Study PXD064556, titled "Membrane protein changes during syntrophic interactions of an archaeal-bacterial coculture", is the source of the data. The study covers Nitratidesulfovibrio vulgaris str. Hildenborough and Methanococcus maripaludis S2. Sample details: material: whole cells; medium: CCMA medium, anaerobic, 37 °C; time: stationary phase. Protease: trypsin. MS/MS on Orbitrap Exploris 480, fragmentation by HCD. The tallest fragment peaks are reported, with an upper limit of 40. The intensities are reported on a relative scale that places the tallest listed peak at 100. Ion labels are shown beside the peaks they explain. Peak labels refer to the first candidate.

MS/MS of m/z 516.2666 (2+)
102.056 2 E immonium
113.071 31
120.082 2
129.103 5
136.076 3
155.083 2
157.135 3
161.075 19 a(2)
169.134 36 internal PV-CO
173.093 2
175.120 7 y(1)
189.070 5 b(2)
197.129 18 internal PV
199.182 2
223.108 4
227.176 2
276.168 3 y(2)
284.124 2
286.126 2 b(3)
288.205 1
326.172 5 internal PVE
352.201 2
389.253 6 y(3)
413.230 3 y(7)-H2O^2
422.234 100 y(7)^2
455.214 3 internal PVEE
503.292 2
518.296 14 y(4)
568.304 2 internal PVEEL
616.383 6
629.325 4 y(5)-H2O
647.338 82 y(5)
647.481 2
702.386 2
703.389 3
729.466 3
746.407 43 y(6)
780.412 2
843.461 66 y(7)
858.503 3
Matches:
  GMPVEELTR (prob. 0.99)
PTMs: none
Chemical formula: C43H74N12O15S
Monoisotopic mass: 1030.5117 Da
Mass error: +6.7 ppm
Backbone bonds with an ion: 7 of 8
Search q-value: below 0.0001
Taxon: Nitratidesulfovibrio vulgaris
Precursor neutral mass: 1030.519 Da
Stretches of unproven order: G1-M2